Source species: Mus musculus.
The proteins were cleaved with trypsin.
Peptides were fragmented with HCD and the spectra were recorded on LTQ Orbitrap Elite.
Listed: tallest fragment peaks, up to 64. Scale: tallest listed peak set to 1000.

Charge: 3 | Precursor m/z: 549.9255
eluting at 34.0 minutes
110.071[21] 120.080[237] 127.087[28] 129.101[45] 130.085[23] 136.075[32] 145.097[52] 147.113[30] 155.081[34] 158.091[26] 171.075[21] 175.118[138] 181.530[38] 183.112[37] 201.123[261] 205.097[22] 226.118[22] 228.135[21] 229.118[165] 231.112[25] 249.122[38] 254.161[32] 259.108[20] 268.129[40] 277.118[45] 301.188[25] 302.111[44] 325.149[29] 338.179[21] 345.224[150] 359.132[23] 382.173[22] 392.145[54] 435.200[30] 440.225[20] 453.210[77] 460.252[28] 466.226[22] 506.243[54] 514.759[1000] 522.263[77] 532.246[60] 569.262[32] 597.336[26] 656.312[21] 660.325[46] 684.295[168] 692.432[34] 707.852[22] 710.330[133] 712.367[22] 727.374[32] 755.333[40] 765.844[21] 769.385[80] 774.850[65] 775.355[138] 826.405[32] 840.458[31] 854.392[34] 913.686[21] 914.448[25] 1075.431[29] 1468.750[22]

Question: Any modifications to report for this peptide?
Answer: No.

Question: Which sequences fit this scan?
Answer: VEFEDPRDAEDAVR (high)

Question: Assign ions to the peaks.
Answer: 514.759 -> y9++, 201.123 -> a2, 120.080 -> imm. F, 684.295 -> int(PRDAED), 229.118 -> b2, 345.224 -> y3, 175.118 -> y1, 775.355 -> y7, 710.330 -> y12++, 774.850 -> y13++, 392.145 -> int(FED), 506.243 -> y9-NH3++, 660.325 -> y6, 277.118 -> int(EF), 249.122 -> int(EF-CO), 254.161 -> int(PR), 460.252 -> y4, 158.091 -> y1-NH3, 466.226 -> y8++, 765.844 -> y13-H2O++, 259.108 -> int(EF-H2O), 440.225 -> int(PRDA)